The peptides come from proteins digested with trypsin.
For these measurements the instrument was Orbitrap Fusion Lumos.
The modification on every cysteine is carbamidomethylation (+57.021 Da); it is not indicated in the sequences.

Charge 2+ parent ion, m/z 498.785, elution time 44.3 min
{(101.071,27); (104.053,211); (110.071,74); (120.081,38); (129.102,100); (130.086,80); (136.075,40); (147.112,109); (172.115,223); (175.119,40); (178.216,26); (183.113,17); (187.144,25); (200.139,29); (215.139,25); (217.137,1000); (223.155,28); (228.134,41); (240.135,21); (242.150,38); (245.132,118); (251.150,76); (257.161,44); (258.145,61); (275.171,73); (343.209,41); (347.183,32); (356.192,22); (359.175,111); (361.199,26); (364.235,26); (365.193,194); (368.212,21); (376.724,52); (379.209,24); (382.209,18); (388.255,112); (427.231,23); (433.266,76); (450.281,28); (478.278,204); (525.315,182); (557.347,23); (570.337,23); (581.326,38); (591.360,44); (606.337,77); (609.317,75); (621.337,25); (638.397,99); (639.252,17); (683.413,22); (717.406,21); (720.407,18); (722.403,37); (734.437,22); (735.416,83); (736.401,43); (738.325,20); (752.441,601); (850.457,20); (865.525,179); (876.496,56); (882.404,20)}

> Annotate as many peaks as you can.
imm Q at 101.071, imm M at 104.053, imm H at 110.071, y1-18 at 129.102, y1-17 at 130.086, y1 at 147.112, int(IN-28) at 200.139, a2 at 217.137, int(LH-28) at 223.155, int(IN) at 228.134, int(IQ) at 242.150, b2 at 245.132, int(LH) at 251.150, y2-18 at 257.161, y2-17 at 258.145, y2 at 275.171, b3 at 359.175, int(LHI) at 364.235, int(NLH) at 365.193, y6-17^2 at 368.212, y6^2 at 376.724, int(HIQ) at 379.209, y3 at 388.255, y7^2 at 433.266, int(INLH) at 478.278, y4 at 525.315, a5 at 581.326, b5 at 609.317, y5 at 638.397, b6 at 722.403, y6-17 at 735.416, y6 at 752.441, b7 at 850.457, y7 at 865.525

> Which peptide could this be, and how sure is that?
* MINLHIQK: near certain, 99%

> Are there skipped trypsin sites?
It has none.

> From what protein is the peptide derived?
CDGSH iron-sulfur domain-containing protein 1 (CISD1, Q9NZ45), residues 44 to 51.